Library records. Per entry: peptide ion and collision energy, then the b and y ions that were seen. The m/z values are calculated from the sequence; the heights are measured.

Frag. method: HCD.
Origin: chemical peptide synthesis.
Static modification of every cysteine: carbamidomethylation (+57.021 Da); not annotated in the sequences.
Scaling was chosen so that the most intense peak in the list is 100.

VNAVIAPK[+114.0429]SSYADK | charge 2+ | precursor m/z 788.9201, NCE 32
(147.113,4.0) "y1"; (214.119,42.0) "b2"; (262.140,3.0) "y2"; (285.156,100.0) "b3"; (384.224,24.0) "b4"; (496.240,4.0) "y4"; (497.308,4.0) "b5"; (505.251,18.0) "y8^2"; (540.770,8.0) "y9^2"; (583.272,5.0) "y5";
(670.304,17.0) "y6"; (912.442,6.0) "y7"; (1009.495,92.0) "y8"; (1080.532,61.0) "y9"; (1193.616,42.0) "y10"; (1292.684,7.0) "y11"; (1363.722,5.0) "y12"

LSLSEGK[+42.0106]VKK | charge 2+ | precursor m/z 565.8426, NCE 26
(147.113,23.0) "y1"; (201.123,42.0) "b2"; (275.208,11.0) "y2"; (374.276,4.0) "y3"; (401.239,3.0) "b4"; (409.243,11.0) "y7^2"; (465.785,100.0) "y8^2"; (509.301,85.0) "y9^2"; (601.403,30.0) "y5"; (730.446,22.0) "y6";
(817.478,95.0) "y7"; (856.477,7.0) "b8"; (930.562,48.0) "y8"; (1017.594,25.0) "y9"

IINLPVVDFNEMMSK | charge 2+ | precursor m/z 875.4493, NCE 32
(147.113,3.0) "y1"; (227.175,38.0) "b2"; (234.145,4.0) "y2"; (341.218,100.0) "b3"; (365.185,6.0) "y3"; (454.302,4.0) "b4"; (496.226,4.0) "y4"; (625.268,4.0) "y5"; (648.802,8.0) "y11^2"; (739.311,8.0) "y6";
(886.380,9.0) "y7"; (1001.407,13.0) "y8"; (1100.475,15.0) "y9"; (1199.543,6.0) "y10"; (1296.596,83.0) "y11"; (1409.680,5.0) "y12"; (1523.723,7.0) "y13"

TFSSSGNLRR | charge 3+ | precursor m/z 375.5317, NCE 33
(175.119,63.0) "y1"; (222.656,1.0) "y3^2"; (249.123,6.0) "b2"; (308.188,4.0) "y5^2"; (351.704,13.0) "y6^2"; (395.220,22.0) "y7^2"; (438.736,100.0) "y8^2"; (512.270,16.0) "y9^2"; (615.369,2.0) "y5"; (789.433,1.0) "y7"

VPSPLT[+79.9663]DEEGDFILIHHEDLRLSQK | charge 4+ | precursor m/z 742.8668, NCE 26
(147.113,8.0) "y1"; (197.128,8.0) "b2"; (284.160,12.0) "b3"; (372.740,100.0) "y6^2"; (459.253,8.0) "y11^3"; (494.297,7.0) "b5"; (496.948,14.0) "y12^3"; (534.642,10.0) "y13^3"; (563.304,12.0) "y9^2"; (583.665,22.0) "y14^3";
(622.007,9.0) "y15^3"; (631.834,46.0) "y10^2"; (641.015,14.0) "y16^3"; (684.029,5.0) "y17^3"; (688.376,52.0) "y11^2"; (744.918,100.0) "y12^2"; (765.385,7.0) "y19^3"; (790.338,8.0) "b7"; (801.460,45.0) "y13^2"; (874.994,25.0) "y14^2";
(895.769,29.0) "y22^3"; (919.381,19.0) "b8"; (922.429,6.0) "b16^2"; (924.780,29.0) "y23^3"; (932.507,12.0) "y15^2"; (961.018,23.0) "y16^2"; (1025.539,11.0) "y17^2"; (1048.423,5.0) "b9"; (1112.994,38.0) "b19^2"; (1220.472,31.0) "b11";
(1367.540,19.0) "b12"

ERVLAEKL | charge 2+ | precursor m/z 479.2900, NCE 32
(132.102,9.0) "y1"; (260.197,17.0) "y2"; (286.151,5.0) "b2"; (385.219,4.0) "b3"; (389.239,2.0) "y3"; (413.743,7.0) "b7^2"; (414.769,3.0) "y7^2"; (460.277,2.0) "y4"; (498.303,15.0) "b4"; (569.341,44.0) "b5";
(698.383,100.0) "b6"; (826.478,17.0) "b7"